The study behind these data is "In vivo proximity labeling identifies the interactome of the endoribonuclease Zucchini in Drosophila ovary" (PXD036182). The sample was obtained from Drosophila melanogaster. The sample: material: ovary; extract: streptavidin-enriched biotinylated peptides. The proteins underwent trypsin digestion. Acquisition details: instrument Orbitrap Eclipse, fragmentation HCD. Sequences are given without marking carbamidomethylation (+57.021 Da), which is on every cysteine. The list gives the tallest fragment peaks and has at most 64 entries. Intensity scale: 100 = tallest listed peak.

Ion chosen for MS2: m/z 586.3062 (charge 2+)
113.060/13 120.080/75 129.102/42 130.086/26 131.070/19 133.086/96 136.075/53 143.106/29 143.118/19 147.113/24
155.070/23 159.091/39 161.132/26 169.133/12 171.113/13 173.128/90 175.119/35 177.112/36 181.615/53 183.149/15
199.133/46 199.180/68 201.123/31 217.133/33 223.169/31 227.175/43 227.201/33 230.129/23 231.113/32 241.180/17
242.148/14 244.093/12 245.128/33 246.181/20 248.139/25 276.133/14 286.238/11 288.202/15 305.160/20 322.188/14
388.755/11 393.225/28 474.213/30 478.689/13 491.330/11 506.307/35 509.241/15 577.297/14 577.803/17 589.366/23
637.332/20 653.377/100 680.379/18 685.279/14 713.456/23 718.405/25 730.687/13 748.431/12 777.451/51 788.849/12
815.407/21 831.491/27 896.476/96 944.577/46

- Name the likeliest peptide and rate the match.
  QFGWFIAFR (confident, 99%)

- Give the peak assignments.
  [(120.080, "imm F"), (159.091, "imm W"), (175.119, "y_1"), (248.139, "a_2"), (276.133, "b_2"), (305.160, "a_3"), (322.188, "y_2"), (393.225, "y_3"), (506.307, "y_4"), (577.297, "precursor-H2O²⁺"), (577.803, "precursor-H2O²⁺+i"), (653.377, "y_5"), (896.476, "y_7")]

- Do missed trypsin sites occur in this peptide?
  None were missed.

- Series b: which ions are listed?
  b2.

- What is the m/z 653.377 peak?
  The signal at m/z 653.377 is annotated y_5: the last 5 residues (FIAFR), charge 1+.

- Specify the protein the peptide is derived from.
  Protein spinster (spin, Q9GQQ0), residues 202 to 210 (other genes whose proteins hold it: 1).